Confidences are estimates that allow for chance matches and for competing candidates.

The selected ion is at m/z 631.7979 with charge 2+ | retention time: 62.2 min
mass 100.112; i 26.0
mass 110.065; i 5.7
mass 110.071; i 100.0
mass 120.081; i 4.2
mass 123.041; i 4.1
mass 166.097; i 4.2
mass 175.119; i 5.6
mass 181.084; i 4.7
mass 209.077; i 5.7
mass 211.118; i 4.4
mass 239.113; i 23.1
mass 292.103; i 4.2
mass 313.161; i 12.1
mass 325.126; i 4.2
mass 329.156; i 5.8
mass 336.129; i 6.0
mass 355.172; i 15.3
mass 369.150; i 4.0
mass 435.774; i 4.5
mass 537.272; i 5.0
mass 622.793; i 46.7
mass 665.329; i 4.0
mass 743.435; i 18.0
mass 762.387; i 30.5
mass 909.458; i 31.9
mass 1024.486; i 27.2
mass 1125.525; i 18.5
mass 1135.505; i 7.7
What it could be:
- HTDFPQFQSR (99%)
Calculated monoisotopic mass: 1261.5840 Da; Explained intensity: 71%; Cleavages seen: 7 of 9; Protein match: NADP-dependent oxidoreductase domain-containing protein (CHLRE_17g699900v5, A0A2K3CNV0); Position in protein: 274-283; Organism: Chlamydomonas reinhardtii; Neutral mass: 1261.581 Da; Residues whose order the peaks leave open: F7-S9
Fragment ions:
110.071: immonium H
120.081: immonium F
175.119: y1
211.118: a2
239.113: b2
336.129: b3-H2O
537.272: y4
622.793: parent-H2O++
665.329: y5
762.387: y6
909.458: y7
1024.486: y8
1125.525: y9

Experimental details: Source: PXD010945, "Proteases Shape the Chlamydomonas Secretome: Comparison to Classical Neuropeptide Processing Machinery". The sample analysed here came from Chlamydomonas reinhardtii. Sample details: material: soluble secretome of mating gametes; extract: SDS-PAGE gel slice, tryptic digest. The protease here was trypsin. For these measurements the instrument was Orbitrap Fusion.